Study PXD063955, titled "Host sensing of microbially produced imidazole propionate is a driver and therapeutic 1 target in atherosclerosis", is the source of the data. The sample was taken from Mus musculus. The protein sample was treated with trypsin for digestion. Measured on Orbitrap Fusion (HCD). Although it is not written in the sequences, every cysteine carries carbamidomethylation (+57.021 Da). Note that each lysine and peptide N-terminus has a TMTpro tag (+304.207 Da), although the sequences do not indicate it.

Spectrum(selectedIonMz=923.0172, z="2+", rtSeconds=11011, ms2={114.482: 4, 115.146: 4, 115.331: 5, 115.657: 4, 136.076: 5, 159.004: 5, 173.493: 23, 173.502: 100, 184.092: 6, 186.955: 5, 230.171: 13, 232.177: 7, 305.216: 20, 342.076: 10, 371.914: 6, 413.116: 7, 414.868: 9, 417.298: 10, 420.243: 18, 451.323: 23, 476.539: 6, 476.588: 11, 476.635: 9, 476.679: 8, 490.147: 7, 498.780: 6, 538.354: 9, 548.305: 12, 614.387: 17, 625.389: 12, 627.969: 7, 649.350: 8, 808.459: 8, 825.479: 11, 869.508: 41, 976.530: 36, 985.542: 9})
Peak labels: 451.323 (y1 +K), 538.354 (y2 +S), 625.389 (y3 +S), 869.508 (y5 +PF), 420.243 (b1 +D), 548.305 (b2 +Q), 649.350 (b3 +T), 976.530 (b6 +IVD), 305.216 (tag ion)
First choice: DQTIVDPFSSK [near certain, 99%]
Modifications: only the fixed ones | Molecular formula: C70[13C]14H135N15[15N]4O26 | Calculated monoisotopic mass: 1844.0177 Da | Share of listed intensity explained: 36% | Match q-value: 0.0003 | Protein match: Structural maintenance of chromosomes protein 3 (Smc3, Q9CW03)